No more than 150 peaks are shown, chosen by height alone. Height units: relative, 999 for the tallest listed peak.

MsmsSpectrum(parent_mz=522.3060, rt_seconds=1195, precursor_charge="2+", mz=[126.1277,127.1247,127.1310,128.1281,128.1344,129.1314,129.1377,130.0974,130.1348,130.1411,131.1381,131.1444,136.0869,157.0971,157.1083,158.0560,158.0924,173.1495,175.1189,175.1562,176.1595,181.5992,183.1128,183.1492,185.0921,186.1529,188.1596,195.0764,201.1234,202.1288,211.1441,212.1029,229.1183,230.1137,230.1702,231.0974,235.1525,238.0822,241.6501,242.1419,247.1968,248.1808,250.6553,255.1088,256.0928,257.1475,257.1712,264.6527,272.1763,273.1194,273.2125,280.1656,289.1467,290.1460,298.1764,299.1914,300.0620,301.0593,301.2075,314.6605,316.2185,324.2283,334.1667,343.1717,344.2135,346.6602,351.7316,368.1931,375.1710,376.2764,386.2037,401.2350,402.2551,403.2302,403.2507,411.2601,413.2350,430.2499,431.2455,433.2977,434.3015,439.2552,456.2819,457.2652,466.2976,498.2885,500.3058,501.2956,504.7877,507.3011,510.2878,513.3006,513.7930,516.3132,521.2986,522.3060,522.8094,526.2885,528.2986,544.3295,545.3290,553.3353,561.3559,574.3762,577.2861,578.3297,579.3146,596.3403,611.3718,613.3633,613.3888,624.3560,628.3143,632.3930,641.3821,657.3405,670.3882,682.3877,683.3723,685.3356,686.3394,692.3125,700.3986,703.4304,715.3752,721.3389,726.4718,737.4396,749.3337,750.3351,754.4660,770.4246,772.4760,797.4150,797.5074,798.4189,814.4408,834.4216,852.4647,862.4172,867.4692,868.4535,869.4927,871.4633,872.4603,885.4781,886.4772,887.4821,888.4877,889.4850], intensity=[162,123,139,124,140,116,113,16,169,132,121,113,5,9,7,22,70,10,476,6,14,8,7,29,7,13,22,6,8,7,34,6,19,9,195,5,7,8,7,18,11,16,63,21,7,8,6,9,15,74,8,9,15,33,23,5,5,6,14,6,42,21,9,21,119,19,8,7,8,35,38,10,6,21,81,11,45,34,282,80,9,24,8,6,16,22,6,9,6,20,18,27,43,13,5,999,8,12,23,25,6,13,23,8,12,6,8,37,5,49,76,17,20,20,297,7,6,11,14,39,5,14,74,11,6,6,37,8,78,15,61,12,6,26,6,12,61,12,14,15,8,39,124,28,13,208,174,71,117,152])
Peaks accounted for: 175.1189 = y1+; 290.1460 = y2+; 403.2302 = y3+; 516.3132 = y4+; 613.3633 = y5+; 700.3986 = y6+; 344.2135 = b1+; 431.2455 = b2+; 528.2986 = b3+; 641.3821 = b4+; 754.4660 = b5+; 869.4927 = b6+; 157.1083 = y1-H2O+; 158.0924 = y1-NH3+; 273.1194 = y2-NH3+; 386.2037 = y3-NH3+; 596.3403 = y5-NH3+; 682.3877 = y6-H2O+; 683.3723 = y6-NH3+; 413.2350 = b2-H2O+; 510.2878 = b3-H2O+; 624.3560 = b4-NH3+; 737.4396 = b5-NH3+; 852.4647 = b6-NH3+; 316.2185 = a1+; 403.2507 = a2+; 500.3058 = a3+; 613.3888 = a4+; 726.4718 = a5+; 513.3006 = precursor-H2O++; 513.7930 = precursor-NH3++; 522.3060 = precursor++; 157.0971 = SP-CO internal; 183.1492 = PL-CO internal; 185.0921 = SP internal; 201.1234 = LD-CO internal; 211.1441 = PL internal; 229.1183 = LD internal; 280.1656 = SPL-H2O internal; 298.1764 = SPL internal; 324.2283 = PLL internal; 411.2601 = SPLL internal; 439.2552 = PLLD internal; 230.1702 = tag ion; 126.1277 = reporter ion; 127.1247 = reporter ion; 127.1310 = reporter ion; 128.1281 = reporter ion; 128.1344 = reporter ion; 129.1314 = reporter ion; 129.1377 = reporter ion; 130.1348 = reporter ion; 130.1411 = reporter ion; 131.1381 = reporter ion; 131.1444 = reporter ion; 522.8094 = precursor++ isotope
First choice: [TMT6plex]-NSPLLDR
Certainty: very high, 99%
Monoisotopic mass: 1042.5974 Da
Error: +0.0 ppm
Intensity explained: 71%
Cleavages seen: 6 of 6
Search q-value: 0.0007
From protein: Serine/threonine-protein kinase MARK2 (Mark2, O08679)
Position in protein: 482-488
Observed mass: 1042.597 Da
Order not shown by the fragments: none

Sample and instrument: Taxon: Rattus norvegicus. Conditions of this sample: material: whole brain. Enzyme used for proteolysis: trypsin. Instrument: Orbitrap Fusion, HCD.